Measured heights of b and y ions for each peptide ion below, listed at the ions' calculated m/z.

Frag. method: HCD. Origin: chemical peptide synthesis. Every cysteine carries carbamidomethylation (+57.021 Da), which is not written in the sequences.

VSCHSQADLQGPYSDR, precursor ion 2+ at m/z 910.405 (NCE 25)
(175.119, 0.248) (y1),(377.178, 0.223) (y3),(484.197, 0.505) (b4),(571.229, 0.397) (b5),(637.294, 0.205) (y5),
(694.315, 1.000) (y6),(699.288, 0.333) (b6),(737.339, 0.929) (y13 2+),(770.325, 0.493) (b7),(817.355, 0.982) (y14 2+),
(822.374, 0.469) (y7),(860.871, 0.539) (y15 2+),(885.352, 0.664) (b8),(935.458, 0.749) (y8),(998.436, 0.336) (b9),
(1050.485, 0.454) (y9),(1121.522, 0.711) (y10),(1126.495, 0.578) (b10),(1183.516, 0.119) (b11),(1249.581, 0.425) (y11),
(1336.613, 1.000) (y12),(1473.672, 0.082) (y13),(1645.691, 0.287) (b15)

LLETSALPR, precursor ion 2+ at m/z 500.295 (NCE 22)
(175.119, 0.006) (y1),(227.175, 0.625) (b2),(272.166, 0.171) (y5 2+),(272.172, 0.171) (y2),(322.690, 0.005) (y6 2+),
(356.218, 0.149) (b3),(385.256, 0.092) (y3),(387.211, 0.064) (y7 2+),(443.753, 0.062) (y8 2+),(456.293, 0.128) (y4),
(457.266, 0.056) (b4),(543.325, 0.210) (y5),(615.335, 0.031) (b6),(644.373, 0.427) (y6),(728.419, 0.023) (b7),
(773.415, 1.000) (y7),(886.499, 0.076) (y8)

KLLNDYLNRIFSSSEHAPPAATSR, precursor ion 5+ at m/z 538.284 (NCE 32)
(175.119, 0.515) (y1),(182.103, 0.102) (y3 2+),(217.622, 0.098) (y4 2+),(242.186, 0.073) (b2),(262.151, 0.449) (y2),
(301.666, 0.038) (y6 2+),(346.177, 0.057) (y10 3+),(350.193, 0.263) (y7 2+),(355.270, 0.075) (b3),(363.199, 1.000) (y3),
(434.236, 0.950) (y4),(454.241, 0.048) (y9 2+),(505.273, 0.298) (y5),(522.288, 0.047) (b13 3+),(565.819, 0.123) (b9 2+),
(584.340, 0.394) (b5),(602.326, 0.138) (y6),(609.975, 0.111) (y17 3+),(639.999, 0.814) (b16 3+),(647.669, 0.193) (y18 3+),
(663.678, 0.966) (b17 3+),(695.896, 0.039) (b11 2+),(696.029, 0.500) (b18 3+),(699.378, 0.364) (y7),(747.404, 0.111) (b6),
(752.059, 0.136) (b20 3+),(770.416, 0.127) (y8),(890.965, 0.304) (b15 2+),(959.495, 0.105) (b16 2+),(995.013, 0.224) (b17 2+)

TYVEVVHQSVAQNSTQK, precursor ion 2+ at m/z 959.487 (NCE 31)
(265.118, 0.670) (b2),(493.229, 0.594) (b4),(577.294, 0.245) (y5),(592.298, 0.480) (b5),(614.307, 0.278) (y11 2+),
(705.353, 0.234) (y6),(776.390, 0.487) (y7),(827.431, 0.290) (y15 2+),(828.425, 0.304) (b7),(962.490, 0.615) (y9),
(1090.549, 0.553) (y10),(1227.608, 1.000) (y11),(1326.676, 0.543) (y12)

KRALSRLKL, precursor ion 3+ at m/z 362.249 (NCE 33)
(132.102, 0.548) (y1),(235.166, 0.015) (b4 2+),(260.197, 0.077) (y2),(285.203, 0.074) (b2),(356.240, 0.070) (b3),
(356.732, 0.553) (b6 2+),(365.253, 0.026) (y6 2+),(413.275, 0.824) (b7 2+),(477.322, 1.000) (b8 2+),(478.822, 0.175) (y8 2+),
(529.382, 0.025) (y4),(556.357, 0.129) (b5),(616.414, 0.239) (y5),(729.498, 0.030) (y6),(800.535, 0.032) (y7),
(825.542, 0.021) (b7)

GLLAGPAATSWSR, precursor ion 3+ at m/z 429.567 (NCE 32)
(171.113, 1.000) (b2),(175.119, 0.343) (y1),(262.151, 0.183) (y2),(284.197, 0.515) (b3),(438.222, 0.073) (y8 2+),
(448.230, 0.363) (y3),(535.262, 0.270) (y4),(636.310, 0.272) (y5),(707.347, 0.201) (y6),(778.384, 0.150) (y7)

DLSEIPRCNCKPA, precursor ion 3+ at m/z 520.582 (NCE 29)
(187.108, 0.446) (y2),(229.118, 0.211) (b2),(315.203, 0.023) (y3),(316.150, 0.035) (b3),(445.193, 0.021) (b4),
(453.208, 0.010) (y7 2+),(475.233, 0.003) (y4),(501.734, 0.304) (y8 2+),(558.276, 0.167) (y9 2+),(558.277, 0.167) (b5),
(622.797, 0.166) (y10 2+),(666.313, 1.000) (y11 2+),(1002.461, 0.045) (y8)